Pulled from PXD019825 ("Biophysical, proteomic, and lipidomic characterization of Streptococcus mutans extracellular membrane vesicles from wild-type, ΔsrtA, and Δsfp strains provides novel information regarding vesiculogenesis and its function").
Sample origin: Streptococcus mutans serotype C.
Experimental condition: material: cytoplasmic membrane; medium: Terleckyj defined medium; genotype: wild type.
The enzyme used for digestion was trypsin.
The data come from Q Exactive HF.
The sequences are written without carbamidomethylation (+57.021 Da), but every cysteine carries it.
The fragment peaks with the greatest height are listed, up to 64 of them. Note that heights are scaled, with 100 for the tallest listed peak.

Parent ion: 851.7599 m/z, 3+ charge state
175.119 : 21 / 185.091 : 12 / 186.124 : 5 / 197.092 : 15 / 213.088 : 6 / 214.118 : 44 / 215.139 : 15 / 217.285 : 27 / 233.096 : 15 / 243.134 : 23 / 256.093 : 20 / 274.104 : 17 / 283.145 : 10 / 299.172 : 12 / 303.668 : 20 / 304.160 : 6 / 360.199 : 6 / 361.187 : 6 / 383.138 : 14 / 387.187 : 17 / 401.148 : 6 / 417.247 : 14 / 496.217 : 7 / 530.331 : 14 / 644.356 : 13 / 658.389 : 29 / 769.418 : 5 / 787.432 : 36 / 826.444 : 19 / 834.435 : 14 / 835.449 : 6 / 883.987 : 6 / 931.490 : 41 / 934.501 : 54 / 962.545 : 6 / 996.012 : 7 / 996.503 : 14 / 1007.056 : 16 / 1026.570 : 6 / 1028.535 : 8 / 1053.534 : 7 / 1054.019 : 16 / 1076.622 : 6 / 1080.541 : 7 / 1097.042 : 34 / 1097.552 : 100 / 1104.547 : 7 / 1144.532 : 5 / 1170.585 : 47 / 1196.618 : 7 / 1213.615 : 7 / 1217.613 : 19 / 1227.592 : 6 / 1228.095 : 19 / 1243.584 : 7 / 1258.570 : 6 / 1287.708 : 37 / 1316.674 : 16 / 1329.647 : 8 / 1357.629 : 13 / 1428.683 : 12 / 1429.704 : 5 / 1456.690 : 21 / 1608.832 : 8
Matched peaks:
175.12 → y1+
304.16 → y2+
417.25 → y3+
530.33 → y4+
658.39 → y5+
787.43 → y6+
934.50 → y7+
1097.55 → y8+
1196.62 → y9+
1608.83 → y13+
931.49 → y15++
996.01 → y16++
1053.53 → y17++
1097.04 → y18++
1170.59 → y19++
1227.59 → y20++
214.12 → b2+
361.19 → b3+
1258.57 → b11+
1357.63 → b12+
1456.69 → b13+
769.42 → y6-H2O+
1080.54 → y8-NH3+
197.09 → b2-NH3+
186.12 → a2+
1329.65 → a12+
215.14 → internal LE-CO
243.13 → internal LE
Top candidate: VNFSDEPRPESVVYFEQILER
Confidence: 0.99
Close rivals: none found
Molecular formula: C115H173N29O37 | Monoisotopic mass: 2552.2547 Da | Precursor error: +1.2 ppm | Share of listed intensity explained: 57% | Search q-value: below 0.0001 | Organism: Streptococcus mutans | Neutral mass: 2552.258 Da